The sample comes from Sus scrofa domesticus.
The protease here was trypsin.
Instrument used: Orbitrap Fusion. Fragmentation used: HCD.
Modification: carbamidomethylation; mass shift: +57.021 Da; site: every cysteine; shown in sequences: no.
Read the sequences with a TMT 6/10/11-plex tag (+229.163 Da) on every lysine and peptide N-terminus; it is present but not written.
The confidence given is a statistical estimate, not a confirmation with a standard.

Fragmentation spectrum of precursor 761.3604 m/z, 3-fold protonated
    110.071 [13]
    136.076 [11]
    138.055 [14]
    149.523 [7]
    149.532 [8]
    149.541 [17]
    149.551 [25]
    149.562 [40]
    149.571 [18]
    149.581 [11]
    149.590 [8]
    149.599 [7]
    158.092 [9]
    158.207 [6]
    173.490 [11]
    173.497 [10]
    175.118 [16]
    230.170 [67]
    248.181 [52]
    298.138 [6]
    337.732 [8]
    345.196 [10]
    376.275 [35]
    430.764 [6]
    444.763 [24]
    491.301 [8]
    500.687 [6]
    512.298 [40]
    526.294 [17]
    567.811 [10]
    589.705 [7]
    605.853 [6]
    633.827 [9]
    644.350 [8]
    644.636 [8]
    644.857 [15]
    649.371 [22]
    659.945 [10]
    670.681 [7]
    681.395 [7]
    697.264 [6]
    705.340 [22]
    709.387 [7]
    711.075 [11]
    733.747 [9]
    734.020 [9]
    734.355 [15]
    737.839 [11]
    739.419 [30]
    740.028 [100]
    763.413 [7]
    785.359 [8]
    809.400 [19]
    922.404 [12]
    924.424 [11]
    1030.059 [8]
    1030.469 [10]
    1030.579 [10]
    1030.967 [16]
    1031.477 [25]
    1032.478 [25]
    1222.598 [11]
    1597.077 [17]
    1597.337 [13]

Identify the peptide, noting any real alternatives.
- DKGEYM(ox)CDCGTDK [very strong]

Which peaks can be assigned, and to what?
y_1+ 376.275
y_2+ 491.301
y_4+ 649.371
y_5+ 809.400
y_6+ 924.424
b_1+ 345.196
b_4++ 444.763
b_5++ 526.294
precursor-CH4SO+++ 740.028
imm(Y) 136.076
tag ion 230.170

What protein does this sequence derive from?
Titin (A0A480SN35), residues 6502 to 6514 (not unique: other genes encoding it, 18).

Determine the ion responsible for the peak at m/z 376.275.
The peak at m/z 376.275 is y_1+: the last residue (K), charge 1+.

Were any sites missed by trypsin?
Number missed: 1, directly after K2.

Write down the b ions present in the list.
b1, b4 and b5.